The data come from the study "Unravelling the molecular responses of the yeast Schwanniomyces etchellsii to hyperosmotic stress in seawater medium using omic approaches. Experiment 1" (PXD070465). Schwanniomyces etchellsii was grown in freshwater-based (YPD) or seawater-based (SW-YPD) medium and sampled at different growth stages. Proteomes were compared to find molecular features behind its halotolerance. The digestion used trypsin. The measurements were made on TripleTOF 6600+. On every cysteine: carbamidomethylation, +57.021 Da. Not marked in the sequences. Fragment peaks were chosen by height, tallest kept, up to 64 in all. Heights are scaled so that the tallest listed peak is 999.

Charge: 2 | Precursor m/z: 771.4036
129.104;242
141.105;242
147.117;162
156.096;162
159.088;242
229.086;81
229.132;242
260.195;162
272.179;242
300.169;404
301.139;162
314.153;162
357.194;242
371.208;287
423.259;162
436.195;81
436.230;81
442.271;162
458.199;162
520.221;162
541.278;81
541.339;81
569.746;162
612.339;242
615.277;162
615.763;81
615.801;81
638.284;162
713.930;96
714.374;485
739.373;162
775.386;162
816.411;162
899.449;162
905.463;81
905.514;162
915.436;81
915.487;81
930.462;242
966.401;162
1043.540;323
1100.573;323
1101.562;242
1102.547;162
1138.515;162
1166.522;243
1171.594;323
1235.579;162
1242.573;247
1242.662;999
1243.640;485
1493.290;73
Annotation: 423.259 -> y3+ +LYK, 816.411 -> y6+ +TEY, 930.462 -> y7+ +N, 1043.540 -> y8+ +I, 1100.573 -> y9+ +G, 1171.594 -> y10+ +A, 300.169 -> b2+ +LW, 371.208 -> b3+ +A, 272.179 -> a2+
Putative peptide: LWAAGINTEYLYK (confidence 99%)
PTMs: none
Molecular formula: C74H108N16O20
Calculated monoisotopic mass: 1540.7926 Da
Error: +0.0 ppm
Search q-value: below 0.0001